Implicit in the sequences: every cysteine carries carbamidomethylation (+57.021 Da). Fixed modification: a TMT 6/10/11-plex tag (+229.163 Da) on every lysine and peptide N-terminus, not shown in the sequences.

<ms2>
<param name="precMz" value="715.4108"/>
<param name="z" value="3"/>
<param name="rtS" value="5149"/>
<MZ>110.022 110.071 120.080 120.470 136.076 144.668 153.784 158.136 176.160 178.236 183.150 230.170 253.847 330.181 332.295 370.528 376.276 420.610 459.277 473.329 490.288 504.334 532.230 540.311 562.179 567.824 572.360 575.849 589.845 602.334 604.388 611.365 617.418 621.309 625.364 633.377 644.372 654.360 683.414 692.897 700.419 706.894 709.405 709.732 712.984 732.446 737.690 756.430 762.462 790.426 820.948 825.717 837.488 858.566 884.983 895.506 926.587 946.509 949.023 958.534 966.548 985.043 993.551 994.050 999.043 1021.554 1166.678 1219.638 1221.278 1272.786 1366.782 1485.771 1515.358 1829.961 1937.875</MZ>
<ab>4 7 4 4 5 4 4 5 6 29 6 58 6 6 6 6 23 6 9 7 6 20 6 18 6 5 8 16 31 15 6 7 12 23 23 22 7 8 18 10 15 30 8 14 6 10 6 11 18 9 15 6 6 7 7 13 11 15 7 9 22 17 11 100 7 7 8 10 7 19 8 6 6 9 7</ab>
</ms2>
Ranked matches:
1. FEDKTVAYVEQK (0.99)
Mods: only the fixed ones; Theoretical neutral mass: 2143.2134 Da; Precursor mass error: -1.3 ppm; Backbone bonds with an ion: 8 of 11; Order not shown by the fragments: F1-D3, K4-T5
Peak assignments: Imm-F 120.080 | Imm-Y 136.076 | intact tag 230.170 | y(1) 376.276 | y(2) 504.334 | b(5)²⁺ 540.311 | b(6)²⁺ 589.845 | EDK internal 602.334 | b(3) 621.309 | b(7)²⁺ 625.364 | y(3) 633.377 | b(8)²⁺ 706.894 | precursor-H2O³⁺ 709.405 | precursor-NH3³⁺ 709.732 | y(4) 732.446 | b(9)²⁺ 756.430 | y(9)²⁺ 762.462 | b(10)²⁺ 820.948 | b(11)²⁺ 884.983 | y(5) 895.506 | y(6) 966.548

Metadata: Origin (species): Felis catus. Protease for the digest: trypsin. The measurements were made on Orbitrap Fusion Lumos.